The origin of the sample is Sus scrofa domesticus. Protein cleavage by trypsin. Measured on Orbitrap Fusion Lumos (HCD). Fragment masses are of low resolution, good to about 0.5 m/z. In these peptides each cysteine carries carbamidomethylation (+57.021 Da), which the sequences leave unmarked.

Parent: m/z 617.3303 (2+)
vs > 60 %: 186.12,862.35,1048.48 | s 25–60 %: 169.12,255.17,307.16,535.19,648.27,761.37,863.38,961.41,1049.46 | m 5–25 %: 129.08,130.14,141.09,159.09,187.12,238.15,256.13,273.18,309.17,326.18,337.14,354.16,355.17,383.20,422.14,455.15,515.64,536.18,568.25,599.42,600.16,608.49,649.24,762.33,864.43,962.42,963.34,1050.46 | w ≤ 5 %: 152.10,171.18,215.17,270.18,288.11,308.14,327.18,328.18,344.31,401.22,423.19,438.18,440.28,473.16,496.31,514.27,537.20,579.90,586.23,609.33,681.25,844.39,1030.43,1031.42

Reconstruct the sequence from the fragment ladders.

Precursor m/z = 617.3303, charge = 2+, neutral mass = 1232.646 Da.

The y series goes from the C-terminus, and its starting value is water plus a proton (19.018):
y2 307.16: +288.14 = a mass that would fit C(+57.02) + K/Q
y3 422.14: +114.98 = D
y4 535.19: +113.05 = L/I
y5 648.27: +113.08 = L/I
y6 761.37: +113.10 = L/I
y7 862.35: +100.98 = T
y8 961.41: +99.06 = V
y9 1048.48: +87.07 = S
Final y -> MH+: 185.17 = a mass that would fit A + N, or G + K/Q

b-ion ladder, read starting at the N-terminus, from a single proton (1.007):
b2 186.12: +185.11 = a mass that would fit A + N, or G + K/Q
b3 273.18: +87.06 = S
b5 473.16: +199.98 = a mass that would fit A + E, or L/I + S, or T + V
b6 586.23: +113.07 = L/I

Together the steps give [gap 185.11]SVTLLLD[gap 288.14], with each open stretch written as its mass. L is written for L/I.

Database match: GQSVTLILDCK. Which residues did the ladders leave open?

185.11 Da is GQ, whose residues add up to 185.080.
288.14 Da is C(+57.02)K, whose residues add up to 288.126.
Peptide mass: 1232.643 Da (calculated).

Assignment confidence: 99%
Fragment assignments: {"129.08": "y1-H2O", "169.12": "b2-NH3", "186.12": "b2", "255.17": "b3-H2O", "273.18": "b3", "307.16": "y2", "354.16": "b4-H2O", "422.14": "y3", "423.19": "y3 M+1", "455.15": "b5-H2O", "473.16": "b5", "515.64": "y9-H2O²⁺", "535.19": "y4", "536.18": "y4 M+1", "568.25": "b6-H2O", "586.23": "b6", "608.49": "precursor-H2O²⁺", "648.27": "y5", "649.24": "y5 M+1", "681.25": "b7-H2O", "761.37": "y6", "762.33": "y6 M+1", "844.39": "y7-H2O", "862.35": "y7", "863.38": "y7 M+1", "961.41": "y8", "962.42": "y8 M+1", "1030.43": "y9-H2O", "1048.48": "y9", "1049.46": "y9 M+1"}